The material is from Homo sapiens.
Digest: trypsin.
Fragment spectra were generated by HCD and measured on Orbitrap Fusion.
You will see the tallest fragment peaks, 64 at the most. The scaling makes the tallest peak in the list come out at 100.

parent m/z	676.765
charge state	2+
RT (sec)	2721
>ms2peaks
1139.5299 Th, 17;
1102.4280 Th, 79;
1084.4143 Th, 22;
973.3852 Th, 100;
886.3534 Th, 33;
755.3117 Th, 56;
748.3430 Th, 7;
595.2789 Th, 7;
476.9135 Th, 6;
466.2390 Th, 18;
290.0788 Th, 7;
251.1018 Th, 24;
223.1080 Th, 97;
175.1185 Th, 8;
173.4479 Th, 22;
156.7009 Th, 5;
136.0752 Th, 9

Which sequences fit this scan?
SYESMC(cam)EYQR
Reliability: 0.99

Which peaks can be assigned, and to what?
175.12 (y1); 466.24 (y3); 595.28 (y4); 755.31 (y5); 886.35 (y6); 973.39 (y7); 1102.43 (y8); 251.10 (b2); 1084.41 (y8-H2O); 223.11 (a2); 290.08 (internal C(cam)E); 136.08 (imm Y)

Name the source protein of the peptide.
SPARC-related modular calcium-binding protein 1 (SMOC1, Q9H4F8), residues 62 to 71.

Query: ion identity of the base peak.
m/z 973.3852 is assigned as y7, that is, the last 7 residues (SMCEYQR), charge 1+.

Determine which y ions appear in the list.
y1, y3, y4, y5, y6, y7 and y8.

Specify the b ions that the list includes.
b2.